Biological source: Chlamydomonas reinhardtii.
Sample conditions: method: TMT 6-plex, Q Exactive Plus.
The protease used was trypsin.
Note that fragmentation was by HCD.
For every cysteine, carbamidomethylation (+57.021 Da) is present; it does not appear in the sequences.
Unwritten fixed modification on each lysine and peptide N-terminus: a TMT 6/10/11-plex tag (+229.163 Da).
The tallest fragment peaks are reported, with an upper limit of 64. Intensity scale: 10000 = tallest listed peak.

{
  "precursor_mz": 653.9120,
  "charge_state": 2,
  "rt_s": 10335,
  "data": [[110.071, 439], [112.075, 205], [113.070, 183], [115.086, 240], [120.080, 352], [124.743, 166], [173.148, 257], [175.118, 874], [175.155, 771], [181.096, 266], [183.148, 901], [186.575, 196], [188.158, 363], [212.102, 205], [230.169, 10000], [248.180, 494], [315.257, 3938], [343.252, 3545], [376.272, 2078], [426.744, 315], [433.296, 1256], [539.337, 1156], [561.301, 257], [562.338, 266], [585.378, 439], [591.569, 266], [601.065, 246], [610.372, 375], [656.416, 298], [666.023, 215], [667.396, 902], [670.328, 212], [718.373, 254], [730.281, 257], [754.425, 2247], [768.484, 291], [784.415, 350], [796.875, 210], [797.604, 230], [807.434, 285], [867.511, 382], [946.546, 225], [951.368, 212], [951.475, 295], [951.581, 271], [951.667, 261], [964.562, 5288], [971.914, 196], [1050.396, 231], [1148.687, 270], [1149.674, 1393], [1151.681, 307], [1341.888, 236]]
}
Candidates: {"LPISGAYK": "99%"}
Mods: only the fixed ones | Chemical formula: C56[13C]8H105N11[15N]2O15 | Calculated monoisotopic mass: 1305.8062 Da | Precursor error: +2.5 ppm | Intensity explained: 67% | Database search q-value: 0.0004 | Order not shown by the fragments: none
Ions assigned: y1 at 376.27; y2 at 539.34; y3 at 610.37; y4 at 667.40; y5 at 754.43; y6 at 867.51; y7 at 964.56; b1 at 343.25; b6 at 768.48; y7-H2O at 946.55; a1 at 315.26; intact tag at 230.17